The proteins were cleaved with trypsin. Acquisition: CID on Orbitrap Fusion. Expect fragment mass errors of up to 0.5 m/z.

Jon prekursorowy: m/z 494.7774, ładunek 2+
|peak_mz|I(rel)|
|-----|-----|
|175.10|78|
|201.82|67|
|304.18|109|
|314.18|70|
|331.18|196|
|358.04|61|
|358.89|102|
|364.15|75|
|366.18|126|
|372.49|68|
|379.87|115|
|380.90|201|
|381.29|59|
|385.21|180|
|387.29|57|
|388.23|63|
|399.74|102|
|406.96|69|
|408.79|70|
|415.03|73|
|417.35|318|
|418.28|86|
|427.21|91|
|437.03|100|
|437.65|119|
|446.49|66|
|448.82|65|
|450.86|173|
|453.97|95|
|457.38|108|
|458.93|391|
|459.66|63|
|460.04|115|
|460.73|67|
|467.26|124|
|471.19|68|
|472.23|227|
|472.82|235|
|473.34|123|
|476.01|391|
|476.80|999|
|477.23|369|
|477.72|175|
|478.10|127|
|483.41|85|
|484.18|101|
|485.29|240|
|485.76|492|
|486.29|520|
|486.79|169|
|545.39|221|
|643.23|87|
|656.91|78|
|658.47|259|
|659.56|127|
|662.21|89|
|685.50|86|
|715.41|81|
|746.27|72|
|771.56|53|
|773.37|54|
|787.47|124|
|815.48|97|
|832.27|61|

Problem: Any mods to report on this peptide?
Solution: No, none to report.

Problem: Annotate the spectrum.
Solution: {"y_1": 175.10, "y_2": 304.18, "y_3": 417.35, "y_4": 545.39, "y_5": 658.47, "y_6": 787.47, "b_3": 331.18, "b_6": 685.50, "b_3-NH3": 314.18, "b_4-NH3": 427.21, "prec-H2O++": 485.76, "y_3 M+1": 418.28, "y_5 M+1": 659.56}

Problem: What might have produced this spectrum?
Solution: SNELKLER
Certainty: 99%
Other candidates: none